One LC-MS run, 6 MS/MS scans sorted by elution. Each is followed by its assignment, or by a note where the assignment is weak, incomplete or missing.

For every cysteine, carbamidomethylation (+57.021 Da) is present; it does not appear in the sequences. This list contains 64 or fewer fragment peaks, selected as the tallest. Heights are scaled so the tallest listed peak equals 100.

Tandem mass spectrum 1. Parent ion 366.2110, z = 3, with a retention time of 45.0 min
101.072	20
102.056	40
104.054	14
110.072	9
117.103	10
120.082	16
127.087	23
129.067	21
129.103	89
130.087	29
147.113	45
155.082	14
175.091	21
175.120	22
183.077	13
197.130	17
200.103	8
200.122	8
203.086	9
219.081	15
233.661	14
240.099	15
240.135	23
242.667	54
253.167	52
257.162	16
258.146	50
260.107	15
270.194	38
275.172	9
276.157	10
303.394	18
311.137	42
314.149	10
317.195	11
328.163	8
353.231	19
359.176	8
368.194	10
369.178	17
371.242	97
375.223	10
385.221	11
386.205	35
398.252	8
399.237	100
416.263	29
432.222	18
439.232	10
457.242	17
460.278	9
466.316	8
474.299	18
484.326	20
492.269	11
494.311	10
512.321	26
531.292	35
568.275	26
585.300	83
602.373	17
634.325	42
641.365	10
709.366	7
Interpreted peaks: no ion series assigned
Ranking: no peptide assigned
Observed mass: 1095.611 Da

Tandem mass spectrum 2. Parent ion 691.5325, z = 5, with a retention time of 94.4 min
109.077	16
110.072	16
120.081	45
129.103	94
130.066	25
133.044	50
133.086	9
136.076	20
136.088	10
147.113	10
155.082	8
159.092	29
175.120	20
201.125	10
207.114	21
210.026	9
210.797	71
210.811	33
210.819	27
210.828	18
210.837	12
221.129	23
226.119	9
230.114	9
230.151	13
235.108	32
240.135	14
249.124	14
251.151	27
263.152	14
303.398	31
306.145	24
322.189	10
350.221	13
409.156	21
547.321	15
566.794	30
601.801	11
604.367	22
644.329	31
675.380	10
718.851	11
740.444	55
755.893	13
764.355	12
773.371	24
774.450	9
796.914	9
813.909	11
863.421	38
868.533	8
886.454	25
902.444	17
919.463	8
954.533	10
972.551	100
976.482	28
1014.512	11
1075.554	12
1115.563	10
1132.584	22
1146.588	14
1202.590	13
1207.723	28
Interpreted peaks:
| m/z | ion |
|---|---|
| 175.12 | y1 +R |
| 322.19 | y2 +F |
| 644.33 | y5 +GQH |
| 773.37 | y6 +E |
| 886.45 | y7 +L |
| 1014.51 | y9 +GA |
| 1115.56 | y10 +T |
| 1202.59 | y11 +S |
| 601.80 | y11²⁺ |
| 718.85 | y13²⁺ +FS |
| 230.15 | b2 +TK |
| 954.53 | b10-NH3 |
| 110.07 | H immonium |
| 120.08 | F immonium |
| 133.04 | C(cam) immonium |
| 159.09 | W immonium |
Ranking:
1. TKGAVTAVKDQGHCGSCWAFSSTGALEGQHFR as its M+3 isotope (strong, 90%)
Molecular formula: C147H224N46O47S2 | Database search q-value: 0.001 | Observed mass: 3452.626 Da (M+3 peak)

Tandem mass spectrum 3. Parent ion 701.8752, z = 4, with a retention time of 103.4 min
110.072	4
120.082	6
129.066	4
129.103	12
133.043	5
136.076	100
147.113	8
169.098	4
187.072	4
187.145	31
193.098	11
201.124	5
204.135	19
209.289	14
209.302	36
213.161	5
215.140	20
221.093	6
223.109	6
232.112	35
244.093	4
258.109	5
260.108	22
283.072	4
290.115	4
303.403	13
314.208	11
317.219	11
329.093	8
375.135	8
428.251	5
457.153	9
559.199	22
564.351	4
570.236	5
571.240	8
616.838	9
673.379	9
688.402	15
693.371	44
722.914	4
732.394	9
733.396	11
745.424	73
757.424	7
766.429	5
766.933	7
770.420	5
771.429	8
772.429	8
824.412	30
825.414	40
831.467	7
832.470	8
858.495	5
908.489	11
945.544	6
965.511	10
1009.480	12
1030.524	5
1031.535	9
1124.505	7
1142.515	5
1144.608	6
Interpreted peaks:
| m/z | ion |
|---|---|
| 147.11 | y1 +K |
| 204.14 | y2 +G |
| 317.22 | y3 +L |
| 688.40 | y7 |
| 745.42 | y8 +G |
| 908.49 | y9 +Y |
| 965.51 | y10 +G |
| 215.14 | b2 +TI |
| 314.21 | b3 +V |
| 564.35 | b5 +LH |
| 616.84 | b11²⁺ |
| 673.38 | b12²⁺ +I |
| 722.91 | b13²⁺ +V |
| 766.43 | b14²⁺ +S |
| 129.10 | y1-H2O |
| 757.42 | b14-H2O²⁺ |
| 187.15 | a2 |
| 169.10 | internal-PA |
| 193.10 | internal-YG-CO |
| 201.12 | internal-SL |
| 213.16 | internal-IV |
| 221.09 | internal-YG |
| 244.09 | internal-EN |
| 428.25 | internal-NSLL |
| 110.07 | H immonium |
| 136.08 | Y immonium |
| 766.93 | b14²⁺ M+1 |
Ranking:
1. TIVLHKPAENEIVSYGSGYGGNSLLGK as its M+1 isotope (very strong, 99%)
Molecular formula: C125H199N33O40 | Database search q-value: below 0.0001 | Observed mass: 2803.472 Da (M+1 peak)

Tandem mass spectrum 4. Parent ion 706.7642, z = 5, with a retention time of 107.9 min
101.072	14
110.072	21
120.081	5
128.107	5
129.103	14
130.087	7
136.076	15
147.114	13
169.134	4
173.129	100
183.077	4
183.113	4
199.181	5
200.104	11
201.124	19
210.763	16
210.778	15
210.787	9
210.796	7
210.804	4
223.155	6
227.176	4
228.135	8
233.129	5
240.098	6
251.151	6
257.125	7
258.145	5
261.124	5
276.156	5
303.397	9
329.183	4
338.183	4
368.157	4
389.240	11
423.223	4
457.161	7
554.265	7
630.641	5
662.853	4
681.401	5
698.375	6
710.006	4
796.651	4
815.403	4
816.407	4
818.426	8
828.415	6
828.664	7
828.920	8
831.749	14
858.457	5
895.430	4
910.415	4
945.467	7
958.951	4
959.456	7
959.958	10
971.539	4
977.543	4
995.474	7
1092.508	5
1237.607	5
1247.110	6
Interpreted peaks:
| m/z | ion |
|---|---|
| 147.11 | y1 +K |
| 276.16 | y2 +E |
| 389.24 | y3 +L |
| 1237.61 | y10 |
| 895.43 | y15²⁺ |
| 959.96 | y16²⁺ +E |
| 995.47 | y17²⁺ +A |
| 1092.51 | y19²⁺ +GH |
| 1247.11 | y22²⁺ +PVL |
| 831.75 | y22³⁺ |
| 201.12 | b2 +SI |
| 329.18 | b3 +Q |
| 129.10 | y1-H2O |
| 130.09 | y1-NH3 |
| 258.15 | y2-H2O |
| 828.42 | y7-H2O |
| 183.11 | b2-H2O |
| 173.13 | a2 |
| 223.16 | internal-LH-CO |
| 251.15 | internal-LH |
| 257.13 | internal-QQ |
| 338.18 | internal-SLH |
| 101.07 | Q immonium |
| 110.07 | H immonium |
| 136.08 | Y immonium |
Ranking:
1. SIQQQSLHIPVLGHAEGVCHVYIDRDADLEK as its M+2 isotope (strong, 85%)
Molecular formula: C153H243N45O49S | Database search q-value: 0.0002 | Observed mass: 3528.785 Da (M+2 peak)

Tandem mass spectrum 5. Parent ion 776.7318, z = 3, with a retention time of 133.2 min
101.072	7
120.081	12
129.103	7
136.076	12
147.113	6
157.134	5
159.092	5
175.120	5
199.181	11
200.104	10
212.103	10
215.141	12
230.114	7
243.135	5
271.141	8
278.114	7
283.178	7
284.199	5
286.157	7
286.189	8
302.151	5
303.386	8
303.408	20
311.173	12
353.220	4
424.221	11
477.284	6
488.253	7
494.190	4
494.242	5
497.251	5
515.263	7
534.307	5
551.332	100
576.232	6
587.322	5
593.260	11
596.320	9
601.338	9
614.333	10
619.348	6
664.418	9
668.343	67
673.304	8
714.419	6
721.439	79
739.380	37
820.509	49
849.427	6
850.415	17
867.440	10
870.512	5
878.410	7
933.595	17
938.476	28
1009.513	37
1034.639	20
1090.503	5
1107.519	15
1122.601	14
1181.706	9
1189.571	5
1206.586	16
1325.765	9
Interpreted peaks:
| m/z | ion |
|---|---|
| 147.11 | y1 +K |
| 424.22 | y4 +GGY |
| 668.34 | y6 +PF |
| 739.38 | y7 +A |
| 867.44 | y8 +Q |
| 938.48 | y9 +A |
| 1009.51 | y10 +A |
| 1122.60 | y11 +L |
| 230.11 | b3 +AGT |
| 515.26 | b5 +VW |
| 614.33 | b6 +V |
| 1107.52 | b10 |
| 1206.59 | b11 +V |
| 129.10 | y1-H2O |
| 850.42 | y8-NH3 |
| 212.10 | b3-H2O |
| 311.17 | b4-H2O |
| 497.25 | b5-H2O |
| 596.32 | b6-H2O |
| 101.07 | a2 |
| 200.10 | internal-AQ |
| 271.14 | internal-AAQ |
| 278.11 | internal-YN |
| 284.20 | internal-VLA |
| 286.16 | internal-VW |
| 302.15 | internal-PFG |
| 494.19 | internal-N[+0.9840]TYN |
| 120.08 | F immonium |
| 136.08 | Y immonium |
| 159.09 | W immonium |
Ranking:
1. AGTVWVN[+0.9840]TYNVLAAQAPFGGYK (weak, 60%)
2. AGTVWVNTYN[+0.9840]VLAAQAPFGGYK (weak, 40%)
The doubt is over which residue is modified.
Observed mass: 2327.174 Da

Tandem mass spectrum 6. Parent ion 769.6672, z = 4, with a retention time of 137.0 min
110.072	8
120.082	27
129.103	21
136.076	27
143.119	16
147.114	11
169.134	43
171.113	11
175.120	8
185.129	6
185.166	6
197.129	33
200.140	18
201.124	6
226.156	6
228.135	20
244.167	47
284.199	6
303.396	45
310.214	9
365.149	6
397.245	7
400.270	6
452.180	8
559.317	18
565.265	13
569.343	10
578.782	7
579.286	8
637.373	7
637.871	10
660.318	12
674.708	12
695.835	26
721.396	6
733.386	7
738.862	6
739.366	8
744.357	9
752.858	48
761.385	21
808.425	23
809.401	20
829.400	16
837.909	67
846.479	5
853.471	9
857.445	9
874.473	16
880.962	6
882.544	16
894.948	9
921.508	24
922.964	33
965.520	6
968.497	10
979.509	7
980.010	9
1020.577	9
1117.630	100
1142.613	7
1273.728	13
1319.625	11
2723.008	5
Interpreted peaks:
| m/z | ion |
|---|---|
| 147.11 | y1 +K |
| 244.17 | y2 +P |
| 721.40 | y6 |
| 808.43 | y7 +S |
| 921.51 | y8 +L |
| 1020.58 | y9 +V |
| 1117.63 | y10 +P |
| 559.32 | y10²⁺ |
| 569.34 | b5 |
| 853.47 | b7 +FH |
| 968.50 | b8 +D |
| 578.78 | b10²⁺ +GM |
| 1319.63 | b11 +Y |
| 660.32 | b11²⁺ |
| 695.84 | b12²⁺ +A |
| 752.86 | b13²⁺ +N |
| 809.40 | b14²⁺ +L |
| 837.91 | b15²⁺ +G |
| 922.96 | b17²⁺ +IG |
| 979.51 | b18²⁺ +I |
| 129.10 | y1-H2O |
| 226.16 | y2-H2O |
| 829.40 | b15-NH3²⁺ |
| 143.12 | internal-VA-CO |
| 169.13 | internal-PV-CO |
| 171.11 | internal-VA |
| 185.13 | internal-AL |
| 197.13 | internal-PV |
| 200.14 | internal-NL-CO |
| 201.12 | internal-LS |
| 228.14 | internal-NL |
| 284.20 | internal-VAL |
| 310.21 | internal-IPV |
| 365.15 | internal-SNY |
| 397.25 | internal-PVLS |
| 452.18 | internal-SSNY |
| 110.07 | H immonium |
| 120.08 | F immonium |
| 136.08 | Y immonium |
| 579.29 | b10²⁺ M+1 |
| 980.01 | b18²⁺ M+1 |
Ranking:
1. RVALEFHDGMYANLGIGIPVLSSNYIPK as its M+1 isotope (very strong, 99%)
Molecular formula: C141H220N36O39S | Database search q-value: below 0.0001 | Observed mass: 3074.640 Da (M+1 peak)

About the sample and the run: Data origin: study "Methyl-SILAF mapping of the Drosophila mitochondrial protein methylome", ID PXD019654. Source organism: Drosophila melanogaster. Larvae grown on holidic food with light or isotope-labelled serine; total larval proteins reduced, alkylated, trypsin-digested, desalted on C18; LC-MS/MS on Q Exactive HF. enzyme=trypsin. Fragmentation: HCD.